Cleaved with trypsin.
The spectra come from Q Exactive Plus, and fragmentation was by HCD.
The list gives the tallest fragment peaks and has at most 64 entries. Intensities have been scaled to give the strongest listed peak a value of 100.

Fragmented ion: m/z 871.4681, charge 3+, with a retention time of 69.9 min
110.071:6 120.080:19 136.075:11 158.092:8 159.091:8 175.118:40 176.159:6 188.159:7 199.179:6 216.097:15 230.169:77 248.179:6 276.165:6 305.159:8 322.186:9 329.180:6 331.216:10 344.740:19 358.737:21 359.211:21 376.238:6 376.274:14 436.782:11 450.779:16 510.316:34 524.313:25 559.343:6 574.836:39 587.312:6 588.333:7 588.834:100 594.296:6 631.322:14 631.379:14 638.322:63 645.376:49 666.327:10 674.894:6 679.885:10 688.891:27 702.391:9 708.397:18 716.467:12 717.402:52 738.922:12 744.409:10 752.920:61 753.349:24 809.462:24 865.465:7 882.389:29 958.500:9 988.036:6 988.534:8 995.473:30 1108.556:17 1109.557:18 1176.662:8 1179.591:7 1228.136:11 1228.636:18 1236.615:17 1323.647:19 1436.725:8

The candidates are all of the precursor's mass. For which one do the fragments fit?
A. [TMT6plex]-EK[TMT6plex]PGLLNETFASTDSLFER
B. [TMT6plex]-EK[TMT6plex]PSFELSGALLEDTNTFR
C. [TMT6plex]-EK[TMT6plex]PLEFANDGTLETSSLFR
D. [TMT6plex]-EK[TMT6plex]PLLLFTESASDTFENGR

[TMT6plex]-EK[TMT6plex]PSFELSGALLEDTNTFR, listed as B. Matched b and y fragment ions: 4 for A, 24 for B, 5 for C and 4 for D.

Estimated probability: 99%
Interpreted peaks: 120.080 immonium F, 158.092 y1-NH3, 175.118 y1, 216.097 int. TN, 230.169 intact tag, 305.159 y2-NH3, 322.186 y2, 329.180 int. LSGA, 331.216 a1, 358.737 b2^2, 359.211 b1, 450.779 b4^2, 524.313 b5^2, 588.834 b6^2, 638.322 y5, 645.376 b7^2, 679.885 b8-H2O^2, 688.891 b8^2, 708.397 b9-H2O^2, 716.467 b2, 717.402 b9^2, 744.409 b10-NH3^2, 752.920 b10^2, 753.349 y6, 809.462 b11^2, 865.465 precursor-H2O^3, 882.389 y7, 988.036 b14^2, 988.534 b14^2 isotope, 995.473 y8, 1108.556 y9, 1109.557 y9 isotope, 1176.662 b6, 1179.591 y10, 1236.615 y11, 1323.647 y12, 1436.725 y13